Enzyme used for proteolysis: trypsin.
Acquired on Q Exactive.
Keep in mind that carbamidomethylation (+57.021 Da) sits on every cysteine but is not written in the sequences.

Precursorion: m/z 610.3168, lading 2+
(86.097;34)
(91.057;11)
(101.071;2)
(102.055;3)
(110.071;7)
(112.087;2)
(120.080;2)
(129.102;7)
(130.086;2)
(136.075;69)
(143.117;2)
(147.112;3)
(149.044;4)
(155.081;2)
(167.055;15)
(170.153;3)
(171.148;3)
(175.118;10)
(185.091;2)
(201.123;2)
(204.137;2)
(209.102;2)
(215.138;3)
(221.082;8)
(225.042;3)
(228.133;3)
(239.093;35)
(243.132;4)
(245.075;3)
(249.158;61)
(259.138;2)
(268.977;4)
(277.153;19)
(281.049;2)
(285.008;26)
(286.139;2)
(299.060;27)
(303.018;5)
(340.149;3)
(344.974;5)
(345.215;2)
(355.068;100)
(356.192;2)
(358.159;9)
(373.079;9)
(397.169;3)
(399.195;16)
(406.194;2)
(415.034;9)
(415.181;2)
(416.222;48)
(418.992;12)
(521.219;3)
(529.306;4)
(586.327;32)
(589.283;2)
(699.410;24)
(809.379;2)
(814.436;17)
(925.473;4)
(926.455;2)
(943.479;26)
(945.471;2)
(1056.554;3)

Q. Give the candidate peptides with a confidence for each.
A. YLEDLGIPGSR
Certainty: very high, 99%

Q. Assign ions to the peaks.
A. 86.097 is imm(L/I), 102.055 is imm(E), 112.087 is imm(R-NH3), 136.075 is imm(Y), 155.081 is int(PG), 175.118 is y1, 215.138 is int(LE-CO), 243.132 is int(LE), 245.075 is int(ED), 249.158 is a2, 277.153 is b2, 286.139 is int(DLG), 340.149 is int(LED-H2O), 358.159 is int(LED), 399.195 is y4-NH3, 406.194 is b3, 415.181 is int(EDLG), 416.222 is y4, 521.219 is b4, 529.306 is y5, 586.327 is y6, 699.410 is y7, 814.436 is y8, 925.473 is y9-H2O, 926.455 is y9-NH3, 943.479 is y9, 1056.554 is y10

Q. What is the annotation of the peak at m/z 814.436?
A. m/z 814.436: y8, the last 8 residues (DLGIPGSR), charge 1+.

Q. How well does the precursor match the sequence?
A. From the calculated m/z, 610.3195, an error of -4.4 ppm follows.

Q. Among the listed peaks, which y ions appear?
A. y1, y4, y5, y6, y7, y8, y9 and y10.

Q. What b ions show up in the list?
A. b2, b3 and b4.